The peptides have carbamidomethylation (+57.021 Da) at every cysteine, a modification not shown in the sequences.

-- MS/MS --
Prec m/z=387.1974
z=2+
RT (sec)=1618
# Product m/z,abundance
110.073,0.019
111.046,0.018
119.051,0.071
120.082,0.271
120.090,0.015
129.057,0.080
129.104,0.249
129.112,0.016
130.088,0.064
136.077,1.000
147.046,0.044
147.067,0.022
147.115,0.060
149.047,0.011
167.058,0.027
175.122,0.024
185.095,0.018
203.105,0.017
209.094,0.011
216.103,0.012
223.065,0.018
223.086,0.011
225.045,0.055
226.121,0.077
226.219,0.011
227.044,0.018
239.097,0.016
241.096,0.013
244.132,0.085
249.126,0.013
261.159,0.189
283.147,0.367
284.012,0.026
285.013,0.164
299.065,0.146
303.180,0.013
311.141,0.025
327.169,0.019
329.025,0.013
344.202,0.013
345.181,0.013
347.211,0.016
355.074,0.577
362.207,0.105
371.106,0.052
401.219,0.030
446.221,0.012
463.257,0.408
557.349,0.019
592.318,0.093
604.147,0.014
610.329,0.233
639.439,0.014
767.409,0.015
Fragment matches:
147.115 y1
261.159 y2
362.207 y3
463.257 y4
610.329 y5
311.141 b2
129.104 y1-H2O
130.088 y1-NH3
244.132 y2-NH3
344.202 y3-H2O
345.181 y3-NH3
592.318 y5-H2O
283.147 a2
185.095 internal TT-H2O
203.105 internal TT
249.126 internal FT
120.082 immonium F
136.077 immonium Y
Best hit: YFTTNK
Posterior probability: 0.99
Other contenders: n/a
PTMs: none | Elemental formula: C36H52N8O11 | Mass error: +6.1 ppm | Share of listed intensity explained: 65% | Bonds covered: 5 of 5 | From protein: AP-2 complex subunit beta (AP2B1, P63010) | Position in protein: 6-11 | Species: Homo sapiens | Precursor neutral mass: 772.380 Da

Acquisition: The analysed material came from Homo sapiens. The protein sample was treated with trypsin for digestion. Frag. method: HCD.